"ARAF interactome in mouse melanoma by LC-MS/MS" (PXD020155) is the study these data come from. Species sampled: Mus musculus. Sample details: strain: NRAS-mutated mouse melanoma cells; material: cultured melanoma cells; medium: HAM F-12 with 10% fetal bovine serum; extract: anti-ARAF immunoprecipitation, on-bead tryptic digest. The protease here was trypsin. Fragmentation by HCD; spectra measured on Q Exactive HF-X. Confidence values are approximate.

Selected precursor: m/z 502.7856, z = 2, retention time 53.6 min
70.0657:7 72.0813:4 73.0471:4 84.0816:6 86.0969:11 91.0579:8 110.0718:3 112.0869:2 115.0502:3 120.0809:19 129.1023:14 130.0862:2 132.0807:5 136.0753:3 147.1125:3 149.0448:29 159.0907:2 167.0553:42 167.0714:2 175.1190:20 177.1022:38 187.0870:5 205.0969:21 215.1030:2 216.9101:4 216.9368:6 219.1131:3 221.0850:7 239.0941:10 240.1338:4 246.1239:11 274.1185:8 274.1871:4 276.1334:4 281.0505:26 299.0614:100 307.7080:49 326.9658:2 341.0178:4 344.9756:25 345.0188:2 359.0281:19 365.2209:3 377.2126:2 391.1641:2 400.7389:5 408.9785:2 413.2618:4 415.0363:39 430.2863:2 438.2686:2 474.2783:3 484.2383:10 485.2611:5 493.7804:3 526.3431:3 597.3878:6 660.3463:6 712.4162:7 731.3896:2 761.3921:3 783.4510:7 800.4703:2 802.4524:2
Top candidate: GFADALRVR
Assignment confidence: confident
Next best: n/a
Monoisotopic mass: 1003.5563 Da
Intensity explained: 34%
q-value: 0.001
Source protein: A-kinase anchoring protein 17A (Akap17a, A0AAA9WW07)
Precursor neutral mass: 1003.557 Da
Peptide ends: one end was not made by the enzyme
Order not fixed by the main ion series: A5-L6
Ion assignments:
72.0813	V immonium
86.0969	L/I immonium
112.0869	R-17 immonium
120.0809	F immonium
175.1190	y1
177.1022	a2
187.0870	b2-18
205.0969	b2
274.1871	y2
276.1334	b3
307.7080	y5(2+)
365.2209	y6(2+)
391.1641	b4
400.7389	y7(2+)
413.2618	y3-17
430.2863	y3
474.2783	y8(2+)
493.7804	precursor-18(2+)
526.3431	y4-17
597.3878	y5-17
712.4162	y6-17
731.3896	b7
783.4510	y7-17
800.4703	y7